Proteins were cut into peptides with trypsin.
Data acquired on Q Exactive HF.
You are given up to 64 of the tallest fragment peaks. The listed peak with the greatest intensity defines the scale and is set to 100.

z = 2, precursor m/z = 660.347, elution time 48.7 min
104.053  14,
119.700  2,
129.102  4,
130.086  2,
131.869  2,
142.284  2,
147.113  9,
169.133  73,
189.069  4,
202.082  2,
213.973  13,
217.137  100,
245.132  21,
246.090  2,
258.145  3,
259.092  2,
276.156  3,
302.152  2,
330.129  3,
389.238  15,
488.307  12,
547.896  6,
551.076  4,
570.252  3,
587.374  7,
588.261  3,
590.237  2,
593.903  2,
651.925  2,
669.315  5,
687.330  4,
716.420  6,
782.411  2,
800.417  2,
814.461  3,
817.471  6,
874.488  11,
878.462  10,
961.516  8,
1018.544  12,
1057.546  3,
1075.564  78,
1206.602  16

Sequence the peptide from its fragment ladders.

The neutral mass calculated from the precursor m/z 660.347 and charge 2+ is 1318.679 Da.

With water plus a proton (19.018) as the starting point, the y ladder from the C-terminus reads:
y1 147.113: +128.095 = K
y2 276.156: +129.043 = E
y3 389.238: +113.082 = L/I
y4 488.307: +99.069 = V
y5 587.374: +99.067 = V
y6 716.420: +129.046 = E
y7 817.471: +101.051 = T
y8 874.488: +57.017 = G
y9 961.516: +87.028 = S
y10 1018.544: +57.028 = G
y11 1075.564: +57.020 = G
y12 1206.602: +131.038 = M
End of the y ladder to MH+: 113.08 = L/I

b fragments, read from the N-terminus, starting with one proton (1.007):
b2 245.132: +244.125 = possibly F + P, or L/I + M (order not shown)
b3 302.152: +57.020 = G

For the matched peptide, IMGGSGTEVVLEK, the calculated mass is 1318.680 Da. These steps cannot tell L from I.

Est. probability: 0.99
Explained peaks:
ion	m/z
imm(M)	104.05
y1-H2O	129.10
y1-NH3	130.09
y1	147.11
int MG	189.07
int GGS	202.08
a2	217.14
b2	245.13
int MGG	246.09
y2-H2O	258.15
y2	276.16
b3	302.15
y3	389.24
y4	488.31
y5	587.37
y6	716.42
y7	817.47
y8	874.49
y9	961.52
y10	1018.54
y11-H2O	1057.55
y11	1075.56
y12	1206.60